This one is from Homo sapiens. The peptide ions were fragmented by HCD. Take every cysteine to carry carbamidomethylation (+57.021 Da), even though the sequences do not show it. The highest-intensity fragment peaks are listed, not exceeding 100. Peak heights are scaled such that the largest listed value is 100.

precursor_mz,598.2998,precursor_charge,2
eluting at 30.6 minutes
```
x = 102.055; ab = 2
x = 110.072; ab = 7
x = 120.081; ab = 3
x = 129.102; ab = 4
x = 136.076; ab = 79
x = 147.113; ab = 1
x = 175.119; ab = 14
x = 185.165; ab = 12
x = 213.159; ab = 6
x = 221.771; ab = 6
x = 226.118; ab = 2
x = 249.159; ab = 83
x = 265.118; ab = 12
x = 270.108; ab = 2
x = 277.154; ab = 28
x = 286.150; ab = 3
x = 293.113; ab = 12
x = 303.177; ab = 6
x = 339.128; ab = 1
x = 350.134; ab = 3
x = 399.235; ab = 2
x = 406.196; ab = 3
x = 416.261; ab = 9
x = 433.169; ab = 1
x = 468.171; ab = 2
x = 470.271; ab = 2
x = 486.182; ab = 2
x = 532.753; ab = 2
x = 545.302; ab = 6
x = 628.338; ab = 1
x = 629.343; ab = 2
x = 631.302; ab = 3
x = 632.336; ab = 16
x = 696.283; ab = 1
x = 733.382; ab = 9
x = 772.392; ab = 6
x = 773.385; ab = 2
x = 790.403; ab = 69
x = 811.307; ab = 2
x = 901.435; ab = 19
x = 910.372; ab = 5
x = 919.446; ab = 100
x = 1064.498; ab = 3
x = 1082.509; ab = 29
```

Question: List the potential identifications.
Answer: IYEGTSQ[+0.9840]IQR, confident

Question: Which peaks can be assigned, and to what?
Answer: {"102.055": "immonium E", "136.076": "immonium Y", "175.119": "y1", "249.159": "a2", "265.118": "int YE-CO", "277.154": "b2", "286.150": "y2-NH3", "293.113": "int YE", "303.177": "y2", "350.134": "int YEG", "399.235": "y3-NH3", "406.196": "b3", "416.261": "y3", "532.753": "y9-H2O++", "545.302": "y4", "632.336": "y5", "733.382": "y6", "772.392": "y7-H2O", "773.385": "y7-NH3", "790.403": "y7", "901.435": "y8-H2O", "919.446": "y8", "1064.498": "y9-H2O", "1082.509": "y9"}

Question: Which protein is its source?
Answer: Medium-chain specific acyl-CoA dehydrogenase, mitochondrial (ACADM, P11310), residues 399 to 408.